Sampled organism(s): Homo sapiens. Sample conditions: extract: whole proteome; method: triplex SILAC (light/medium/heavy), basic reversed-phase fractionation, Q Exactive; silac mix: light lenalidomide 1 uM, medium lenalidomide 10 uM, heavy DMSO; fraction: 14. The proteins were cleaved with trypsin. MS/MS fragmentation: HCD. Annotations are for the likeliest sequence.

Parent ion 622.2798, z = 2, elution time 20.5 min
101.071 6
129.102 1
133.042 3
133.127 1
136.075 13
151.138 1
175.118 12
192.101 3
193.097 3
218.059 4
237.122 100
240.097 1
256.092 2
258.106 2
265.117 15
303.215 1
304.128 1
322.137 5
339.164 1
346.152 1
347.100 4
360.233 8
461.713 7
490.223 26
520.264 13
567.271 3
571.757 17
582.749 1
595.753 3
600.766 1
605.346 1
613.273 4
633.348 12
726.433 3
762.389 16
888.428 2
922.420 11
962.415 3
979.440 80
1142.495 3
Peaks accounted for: 237.122 a(2)+; 979.440 y(8)+; 490.223 y(8)++; 571.757 y(9)++; 762.389 y(6)+; 265.117 b(2)+; 136.075 Imm-Y; 520.264 y(4)+; 633.348 y(5)+; 175.118 y(1)+; 922.420 y(7)+; 360.233 y(3)+; 461.713 y(7)++; 322.137 b(3)+; 613.273 prec-H2O++; 218.059 internal GC[Carbamidomethyl]; 347.100 internal GC[Carbamidomethyl]E; 133.042 Imm-C(cam); 962.415 y(8)-NH3+; 1142.495 y(9)+; 303.215 y(2)+; 304.128 b(3)-H2O+; 346.152 internal C[Carbamidomethyl]GK
Call: TYGC[Carbamidomethyl]ELC[Carbamidomethyl]GKR
Posterior probability: 99%
Calculated monoisotopic mass: 1242.5485 Da | Precursor error: -2.8 ppm | Measured neutral mass: 1242.545 Da